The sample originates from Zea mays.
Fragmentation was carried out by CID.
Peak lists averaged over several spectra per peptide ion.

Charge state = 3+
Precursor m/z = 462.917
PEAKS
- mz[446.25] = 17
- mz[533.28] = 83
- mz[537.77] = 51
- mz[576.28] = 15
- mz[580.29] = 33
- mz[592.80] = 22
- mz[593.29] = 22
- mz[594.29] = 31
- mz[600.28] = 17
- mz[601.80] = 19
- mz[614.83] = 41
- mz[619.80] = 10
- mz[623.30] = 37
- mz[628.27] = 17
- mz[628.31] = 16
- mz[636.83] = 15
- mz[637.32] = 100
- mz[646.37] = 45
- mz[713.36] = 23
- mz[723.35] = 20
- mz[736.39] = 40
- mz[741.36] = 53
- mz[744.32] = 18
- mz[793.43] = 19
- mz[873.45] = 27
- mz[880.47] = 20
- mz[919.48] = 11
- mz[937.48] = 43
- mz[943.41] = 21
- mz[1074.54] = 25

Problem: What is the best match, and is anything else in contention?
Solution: IAQHGSFLSDLAK (99%)

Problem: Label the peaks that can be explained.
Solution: {"446.25": "y4", "533.28": "y5", "537.77": "y10^2+", "576.28": "b6-H2O", "592.80": "y11-H2O^2+", "593.29": "y11-NH3^2+", "594.29": "b6", "601.80": "y11^2+", "628.31": "y12-H2O^2+", "637.32": "y12^2+", "646.37": "y6", "713.36": "a7", "723.35": "b7-H2O", "741.36": "b7", "793.43": "y7", "880.47": "y8", "919.48": "y9-H2O", "937.48": "y9", "1074.54": "y10"}

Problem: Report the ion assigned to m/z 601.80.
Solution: Identity of m/z 601.80: y11^2+ - the last 11 residues (QHGSFLSDLAK), charge 2+.

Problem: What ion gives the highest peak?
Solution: The signal at m/z 637.32 corresponds to y12^2+, namely the last 12 residues (AQHGSFLSDLAK), charge 2+.

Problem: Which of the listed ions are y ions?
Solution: y4, y5, y6, y7, y8, y9, y10, y11 and y12.